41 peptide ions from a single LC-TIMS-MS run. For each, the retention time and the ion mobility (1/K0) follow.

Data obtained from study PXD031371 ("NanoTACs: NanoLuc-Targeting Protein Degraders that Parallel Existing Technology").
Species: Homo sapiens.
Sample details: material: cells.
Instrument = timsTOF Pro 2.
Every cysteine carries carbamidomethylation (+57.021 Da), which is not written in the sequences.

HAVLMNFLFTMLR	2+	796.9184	112.1	1.040
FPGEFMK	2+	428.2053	60.5	0.752
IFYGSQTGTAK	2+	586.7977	41.5	0.892
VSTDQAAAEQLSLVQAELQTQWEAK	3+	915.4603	106.2	0.993
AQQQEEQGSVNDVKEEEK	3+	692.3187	35.5	0.941
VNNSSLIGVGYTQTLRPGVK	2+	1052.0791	73.6	1.344
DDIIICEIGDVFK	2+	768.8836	109.7	1.012
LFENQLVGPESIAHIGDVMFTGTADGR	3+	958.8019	108.1	1.022
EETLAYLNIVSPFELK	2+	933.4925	109.2	1.122
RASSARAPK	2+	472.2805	9.4	0.811
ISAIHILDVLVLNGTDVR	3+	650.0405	108.9	0.920
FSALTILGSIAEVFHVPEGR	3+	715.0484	118.6	0.947
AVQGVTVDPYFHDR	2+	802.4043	64.4	1.045
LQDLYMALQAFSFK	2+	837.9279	110.1	1.063
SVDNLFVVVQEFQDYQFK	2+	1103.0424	113.4	1.198
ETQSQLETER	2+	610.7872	33.8	0.887
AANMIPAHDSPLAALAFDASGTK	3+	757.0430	94.0	0.999
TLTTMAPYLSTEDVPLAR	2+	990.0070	95.6	1.141
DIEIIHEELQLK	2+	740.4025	86.6	1.020
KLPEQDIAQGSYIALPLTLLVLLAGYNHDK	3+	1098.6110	118.5	1.292
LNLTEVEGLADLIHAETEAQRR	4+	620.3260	103.1	0.876
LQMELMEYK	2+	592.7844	75.9	0.900
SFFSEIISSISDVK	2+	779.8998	114.4	1.021
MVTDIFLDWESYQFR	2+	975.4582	112.3	1.133
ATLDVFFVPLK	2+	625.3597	103.3	0.916
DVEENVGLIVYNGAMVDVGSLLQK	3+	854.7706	115.4	1.070
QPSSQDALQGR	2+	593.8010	34.4	0.867
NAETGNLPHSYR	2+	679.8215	38.4	0.915
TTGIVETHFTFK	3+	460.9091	66.0	0.779
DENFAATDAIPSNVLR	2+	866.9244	89.5	1.065
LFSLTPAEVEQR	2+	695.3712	79.6	0.972
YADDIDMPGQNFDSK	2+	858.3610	71.4	1.033
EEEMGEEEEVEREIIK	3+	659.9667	76.1	0.905
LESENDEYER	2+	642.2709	35.9	0.918
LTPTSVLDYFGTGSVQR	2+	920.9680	99.7	1.098
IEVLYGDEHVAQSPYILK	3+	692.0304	85.5	0.910
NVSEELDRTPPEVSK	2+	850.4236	52.3	1.024
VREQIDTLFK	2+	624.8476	60.6	0.930
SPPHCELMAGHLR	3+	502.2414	43.5	0.775
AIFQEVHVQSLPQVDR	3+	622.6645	80.4	0.840
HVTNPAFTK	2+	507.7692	14.5	0.833